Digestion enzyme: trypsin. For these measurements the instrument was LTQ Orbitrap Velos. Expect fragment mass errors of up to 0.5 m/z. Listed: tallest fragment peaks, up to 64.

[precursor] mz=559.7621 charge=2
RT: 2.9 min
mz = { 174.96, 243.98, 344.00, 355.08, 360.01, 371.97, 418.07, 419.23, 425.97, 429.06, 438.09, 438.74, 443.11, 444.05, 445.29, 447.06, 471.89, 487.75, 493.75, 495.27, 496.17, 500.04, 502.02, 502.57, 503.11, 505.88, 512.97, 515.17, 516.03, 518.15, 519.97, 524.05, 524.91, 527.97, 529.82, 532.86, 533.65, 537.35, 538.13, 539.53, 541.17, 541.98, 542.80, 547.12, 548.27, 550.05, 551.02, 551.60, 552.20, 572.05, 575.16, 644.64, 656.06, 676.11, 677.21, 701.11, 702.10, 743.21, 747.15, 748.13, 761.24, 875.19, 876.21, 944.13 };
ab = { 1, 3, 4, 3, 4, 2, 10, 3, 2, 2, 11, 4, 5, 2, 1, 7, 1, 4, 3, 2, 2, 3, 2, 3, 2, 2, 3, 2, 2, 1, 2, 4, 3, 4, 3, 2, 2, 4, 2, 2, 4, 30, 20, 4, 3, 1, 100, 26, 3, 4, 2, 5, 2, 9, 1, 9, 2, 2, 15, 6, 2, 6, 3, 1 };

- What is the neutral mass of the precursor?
  Multiplying (m/z − 1.00728) by 2 gives a neutral mass of 1117.510 Da.

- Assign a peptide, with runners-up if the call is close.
  NEKAEEWGR
P(correct): 0.90

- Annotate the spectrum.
  551.02 prec-H2O++, 551.60 prec-NH3++, 747.15 y6, 438.09 y7++, 418.07 y3, 676.11 y5, 701.11 b6, 748.13 y6 iso1, 875.19 y7, 443.11 b4, 547.12 y4, 572.05 b5, 344.00 a3, 243.98 b2, 419.23 y3 iso1, 876.21 y7 iso1, 502.57 y8++, 355.08 b3-NH3, 371.97 b3, 444.05 b4 iso1, 702.10 b6 iso1, 174.96 y1, 677.21 y5 iso1

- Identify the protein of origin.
  Serum amyloid A-4 protein (SAA4, P35542), residues 105 to 113.

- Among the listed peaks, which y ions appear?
  y1, y3, y4, y5, y6, y7 and y8.